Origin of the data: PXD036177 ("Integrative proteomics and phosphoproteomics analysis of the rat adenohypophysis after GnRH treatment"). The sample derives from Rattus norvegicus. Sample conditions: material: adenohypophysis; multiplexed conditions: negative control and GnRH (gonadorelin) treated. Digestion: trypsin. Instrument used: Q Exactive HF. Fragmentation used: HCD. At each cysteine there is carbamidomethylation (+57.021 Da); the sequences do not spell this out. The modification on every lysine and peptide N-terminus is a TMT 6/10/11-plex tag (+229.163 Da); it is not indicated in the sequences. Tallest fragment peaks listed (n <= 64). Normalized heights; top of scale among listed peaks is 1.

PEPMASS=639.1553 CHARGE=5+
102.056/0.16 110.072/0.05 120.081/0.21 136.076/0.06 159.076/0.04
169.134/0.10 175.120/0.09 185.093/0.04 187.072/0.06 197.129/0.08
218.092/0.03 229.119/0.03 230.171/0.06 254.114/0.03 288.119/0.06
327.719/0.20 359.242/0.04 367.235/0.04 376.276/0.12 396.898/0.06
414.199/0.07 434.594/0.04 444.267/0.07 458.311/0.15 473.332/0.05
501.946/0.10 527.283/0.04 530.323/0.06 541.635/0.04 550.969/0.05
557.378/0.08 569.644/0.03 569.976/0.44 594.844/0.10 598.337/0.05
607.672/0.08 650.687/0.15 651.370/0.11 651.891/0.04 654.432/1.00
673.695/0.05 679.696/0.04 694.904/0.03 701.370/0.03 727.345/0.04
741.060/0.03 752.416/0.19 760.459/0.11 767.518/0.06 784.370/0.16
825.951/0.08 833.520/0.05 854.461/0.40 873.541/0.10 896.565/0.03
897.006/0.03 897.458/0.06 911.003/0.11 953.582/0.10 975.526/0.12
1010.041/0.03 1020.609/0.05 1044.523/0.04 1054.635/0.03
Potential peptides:
1) KTFSHELSDFGLESTTGEIPVVAIR: confident
Molecular formula: C138[13C]8H233N33[15N]2O44
Matched intensity: 75%
Protein: Protein disulfide-isomerase A3 (Pdia3, P11598)
Location: 305-329
Neutral mass: 3190.740 Da
Fragment ions: 102.06 is Imm-E, 110.07 is Imm-H, 120.08 is Imm-F, 159.08 is internal TG, 169.13 is internal PV-CO, 175.12 is y1, 187.07 is internal GE, 197.13 is internal PV, 230.17 is intact tag, 288.12 is internal TGE, 327.72 is y6++, 359.24 is y3, 367.24 is internal PVVA, 396.90 is b6+++, 434.59 is b7+++, 458.31 is y4, 501.95 is b9+++, 530.32 is b5++, 550.97 is b10+++, 557.38 is y5, 569.98 is b11+++, 594.84 is b6++, 607.67 is b12+++, 650.69 is b13+++, 654.43 is y6, 679.70 is b14+++, 694.90 is b8++, 752.42 is b9++, 767.52 is y7, 825.95 is b10++, 854.46 is b11++, 896.57 is y8, 911.00 is b12++, 953.58 is y9, 975.53 is b13++, 1010.04 is b14-H2O++, 1054.64 is y10
Apparently also in the isolation window: IFVNGIFIGGAADTHR (3+), giving 760.46 is b5, 784.37 is y8, 873.54 is b6, 897.46 is y9, 1020.61 is b7, 1044.52 is y10